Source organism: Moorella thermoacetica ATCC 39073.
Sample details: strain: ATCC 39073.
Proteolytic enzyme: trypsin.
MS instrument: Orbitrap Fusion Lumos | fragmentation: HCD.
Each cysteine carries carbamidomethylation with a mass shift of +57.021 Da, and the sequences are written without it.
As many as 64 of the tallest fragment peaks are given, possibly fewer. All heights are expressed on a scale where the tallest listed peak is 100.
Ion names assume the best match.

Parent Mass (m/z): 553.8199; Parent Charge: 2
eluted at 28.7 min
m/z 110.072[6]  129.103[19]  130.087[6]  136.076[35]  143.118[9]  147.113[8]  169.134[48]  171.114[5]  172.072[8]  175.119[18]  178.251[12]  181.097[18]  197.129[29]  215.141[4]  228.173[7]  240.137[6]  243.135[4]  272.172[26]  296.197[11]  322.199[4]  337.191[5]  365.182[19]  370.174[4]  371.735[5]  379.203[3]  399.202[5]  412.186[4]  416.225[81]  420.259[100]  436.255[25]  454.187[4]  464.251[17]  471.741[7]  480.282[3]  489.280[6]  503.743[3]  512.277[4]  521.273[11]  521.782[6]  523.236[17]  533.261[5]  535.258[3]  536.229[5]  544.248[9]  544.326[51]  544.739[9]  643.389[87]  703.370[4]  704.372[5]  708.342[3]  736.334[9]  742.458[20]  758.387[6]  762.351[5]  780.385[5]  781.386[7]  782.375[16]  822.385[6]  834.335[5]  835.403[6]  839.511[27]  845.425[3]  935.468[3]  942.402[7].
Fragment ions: y1 (175.119), y4 (416.225), y5 (544.326), y6 (643.389), y6++ (322.199), y7 (742.458), y7++ (371.735), y8 (839.511), y8++ (420.259), b4 (365.182), b5 (464.251), y4-NH3 (399.202), a3 (240.137), a4 (337.191), a5 (436.255), int(VP-CO) (169.134), int(VP) (197.129), int(VK) (228.173), int(VPV) (296.197)
Proposed sequence: (pyro)-QGVPVVKPGSR (very strong)
Modified residues: cyclisation to pyroglutamate on the N-terminus | Elemental formula: C49H83N15O14 | Mass error: +0.8 ppm | Intensity explained: 61% | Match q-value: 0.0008 | Precursor neutral mass: 1105.625 Da | Residues the ladder does not order: Q1-V3, P8-S10